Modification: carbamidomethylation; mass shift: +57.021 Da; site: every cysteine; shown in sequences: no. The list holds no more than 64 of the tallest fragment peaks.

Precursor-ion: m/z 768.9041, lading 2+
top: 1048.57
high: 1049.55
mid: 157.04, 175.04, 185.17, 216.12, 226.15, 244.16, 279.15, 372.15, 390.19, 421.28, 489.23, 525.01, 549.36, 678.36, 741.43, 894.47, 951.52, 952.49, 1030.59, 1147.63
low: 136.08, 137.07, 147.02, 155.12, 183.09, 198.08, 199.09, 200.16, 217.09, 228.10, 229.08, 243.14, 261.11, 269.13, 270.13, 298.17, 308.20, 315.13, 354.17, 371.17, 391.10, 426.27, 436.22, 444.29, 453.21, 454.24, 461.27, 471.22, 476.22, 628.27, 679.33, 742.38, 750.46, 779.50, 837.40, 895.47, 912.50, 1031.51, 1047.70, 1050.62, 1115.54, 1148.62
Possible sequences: {"SSSQVPPILQETDK[Label:13C(6)15N(2)]": "99%"}
Monoisotopic mass: 1535.7923 Da; Explained intensity: 64%; Backbone bonds with an ion: 9 of 13; Species: Homo sapiens; Measured neutral mass: 1535.794 Da
Labelled peaks: 155.12 y1, 270.13 y2, 371.17 y3, 628.27 y5, 741.43 y6, 951.52 y8, 476.22 y8^2, 1048.57 y9, 525.01 y9^2, 1147.63 y10, 175.04 b2, 390.19 b4, 489.23 b5, 354.17 y3-NH3, 837.40 y7-NH3, 1030.59 y9-H2O, 157.04 b2-H2O, 244.16 b3-H2O, 372.15 b4-H2O, 471.22 b5-H2O, 147.02 a2, 461.27 a5, 391.10 b4 iso1, 742.38 y6 iso1, 952.49 y8 iso1, 1049.55 y9 iso1

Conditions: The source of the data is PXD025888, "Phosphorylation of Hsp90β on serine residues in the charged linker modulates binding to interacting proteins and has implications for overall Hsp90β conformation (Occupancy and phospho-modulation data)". The biological material was derived from Homo sapiens. Instrument = Orbitrap Fusion. Expect fragment mass errors of up to 0.5 m/z.